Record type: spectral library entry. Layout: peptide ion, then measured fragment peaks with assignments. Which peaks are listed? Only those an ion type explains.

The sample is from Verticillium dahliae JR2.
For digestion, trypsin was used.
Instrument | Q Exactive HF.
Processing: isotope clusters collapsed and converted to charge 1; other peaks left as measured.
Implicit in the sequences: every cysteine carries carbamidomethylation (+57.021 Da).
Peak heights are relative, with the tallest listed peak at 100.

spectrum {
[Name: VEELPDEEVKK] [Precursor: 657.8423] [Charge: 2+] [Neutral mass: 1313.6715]
Peak m/z|height|ion
102.055|3|imm(E)
129.102|9|y1-18
130.086|2|y1-17
147.113|4|y1
201.123|52|a2
229.118|82|b2
259.092|13|int(EE)
275.207|10|y2
358.161|69|b3
372.176|4|int(EEL)
374.275|3|y3
422.725|10|y7^2
471.172|13|int(PDEE)
503.315|3|y4
570.236|17|int(PDEEV)
632.360|10|y5
844.442|100|y7
957.520|19|y8
1068.549|3|y9-18
1086.566|30|y9
1215.609|4|y10
}
Assignment confidence: 99%

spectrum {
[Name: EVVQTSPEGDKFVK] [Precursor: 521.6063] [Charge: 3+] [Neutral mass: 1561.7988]
Peak m/z|height|ion
120.081|11|imm(F)
129.102|38|y1-18
130.086|24|y1-17
147.113|39|y1
201.123|69|a2
211.108|22|b2-18
229.119|20|b2
246.180|8|y2
310.176|11|b3-18
399.150|6|int(PEGD)
527.242|7|int(PEGDK)
693.393|16|y6
822.427|11|y7
919.488|100|y8
1006.515|29|y9
1107.571|20|y10
1218.603|44|y11-17
}
Assignment confidence: 99%

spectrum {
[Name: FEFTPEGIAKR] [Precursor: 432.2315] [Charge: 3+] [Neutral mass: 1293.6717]
Peak m/z|height|ion
102.055|5|imm(E)
120.081|89|imm(F)
175.119|9|y1
199.108|8|int(TP)
227.103|8|int(PE)
249.124|47|a2
259.108|1|b2-18
272.682|3|y5^2
277.118|17|b2
284.124|3|int(PEG)
303.215|1|y2
328.199|2|y6-18^2
374.251|10|y3
500.783|2|y9-18^2
544.358|25|y5
673.400|14|y6
770.452|100|y7
853.488|2|y8-18
871.500|13|y8
1129.601|2|y10-18
}
Assignment confidence: 99%

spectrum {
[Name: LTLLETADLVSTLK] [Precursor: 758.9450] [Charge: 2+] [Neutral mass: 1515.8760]
Peak m/z|height|ion
129.102|5|y1-18
130.086|3|y1-17
147.113|10|y1
187.144|34|a2
197.129|41|b2-18
199.181|27|int(LL-28)
215.139|49|b2
227.175|18|int(LL)
243.133|11|int(LE)
260.197|6|y2
300.155|2|int(ADL)
310.212|100|b3-18
326.173|6|int(LET-18)
328.223|28|b3
344.181|7|int(LET)
356.219|6|int(LLE)
361.244|10|y3
401.201|3|int(TADL)
413.312|8|a4
441.306|5|b4
448.276|42|y4
457.267|9|int(TLLE)
547.344|14|y5
552.338|2|b5-18
660.430|19|y6
775.455|22|y7
846.491|29|y8
947.542|64|y9
1058.571|21|y10-18
1076.582|78|y10
1171.655|5|y11-18
1189.667|50|y11
1302.754|19|y12
}
Assignment confidence: 99%